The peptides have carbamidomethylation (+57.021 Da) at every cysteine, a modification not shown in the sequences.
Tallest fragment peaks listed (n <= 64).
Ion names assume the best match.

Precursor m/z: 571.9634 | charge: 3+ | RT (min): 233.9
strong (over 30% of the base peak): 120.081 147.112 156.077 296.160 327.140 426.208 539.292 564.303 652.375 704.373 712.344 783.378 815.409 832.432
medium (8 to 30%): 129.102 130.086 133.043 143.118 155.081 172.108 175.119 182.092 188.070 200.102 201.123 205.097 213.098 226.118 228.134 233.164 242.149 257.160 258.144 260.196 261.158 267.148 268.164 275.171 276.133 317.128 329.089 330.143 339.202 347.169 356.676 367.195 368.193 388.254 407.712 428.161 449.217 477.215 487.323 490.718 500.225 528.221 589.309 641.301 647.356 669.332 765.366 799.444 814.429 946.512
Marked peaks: 147.112 y1 +K, 275.171 y2 +Q, 388.254 y3 +L, 487.323 y4 +V, 647.356 y5 +C, 704.373 y6 +G, 832.432 y7 +Q, 528.221 b6, 641.301 b7 +L, 712.344 b8 +A, 783.378 b9 +A, 129.102 y1-H2O, 130.086 y1-NH3, 257.160 y2-H2O, 258.144 y2-NH3, 815.409 y7-NH3, 765.366 b9-H2O, 500.225 a6, 242.149 internal-AAV, 317.128 internal-CGV, 133.043 imm C(cam)
Peptide call: GGPCGVLAAVQGCVLQK (0.99)
Mods: only the fixed ones | Monoisotopic mass: 1712.8702 Da | Bond coverage: 11 of 16 | Protein match: Probable ubiquitin carboxyl-terminal hydrolase MINDY-4 (MINDY4, Q4G0A6) | Taxon: Homo sapiens | Precursor neutral mass: 1712.868 Da | Stretches of unproven order: G1-V6

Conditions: Sample from Homo sapiens. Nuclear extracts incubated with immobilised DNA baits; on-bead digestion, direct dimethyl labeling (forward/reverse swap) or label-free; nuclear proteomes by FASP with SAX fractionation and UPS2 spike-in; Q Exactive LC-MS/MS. Sample conditions: strain: K562; treatment: none (nuclear proteome); extract: nuclear extract, FASP digest; method: label-free, SAX fractionation; fraction: SAX pH 11. Proteins were subjected to digestion with trypsin. Precursors were fragmented using HCD.